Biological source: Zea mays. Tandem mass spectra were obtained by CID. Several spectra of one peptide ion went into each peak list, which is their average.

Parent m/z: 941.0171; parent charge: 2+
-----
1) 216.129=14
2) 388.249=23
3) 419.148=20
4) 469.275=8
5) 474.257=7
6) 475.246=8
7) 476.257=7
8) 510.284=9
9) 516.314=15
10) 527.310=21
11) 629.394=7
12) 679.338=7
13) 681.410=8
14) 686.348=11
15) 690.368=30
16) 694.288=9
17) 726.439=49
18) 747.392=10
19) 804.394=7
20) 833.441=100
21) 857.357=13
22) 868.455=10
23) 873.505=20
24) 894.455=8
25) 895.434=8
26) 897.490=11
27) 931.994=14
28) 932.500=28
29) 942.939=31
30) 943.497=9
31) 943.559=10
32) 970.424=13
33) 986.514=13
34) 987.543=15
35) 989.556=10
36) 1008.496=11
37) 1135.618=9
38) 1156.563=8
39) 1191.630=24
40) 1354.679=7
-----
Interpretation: SKPTLYGFNFPLQIQK
Est. probability: 99%
Other candidates: none
Modified residues: none
Molecular formula: C90H137N21O23
Calculated monoisotopic mass: 1880.0196 Da
Explained intensity: 65%
Backbone bonds with an ion: 10 of 15
Order not fixed by the main ion series: P3-L5, L12-Q13, I14-K16
Identified fragments: b2 (216.129); y3 (388.249); int(PTLY) (475.246); b5-NH3 (510.284); b5 (527.310); y5 (629.394); int(PTLYGF) (679.338); b6 (690.368); y6 (726.439); b7 (747.392); y14++ (833.441); y7 (873.505); b8 (894.455); y15++ (897.490); precursor-H2O++ (931.994); precursor-NH3++ (932.500); y8 (987.543); b9 (1008.496); y10 (1191.630); y11 (1354.679)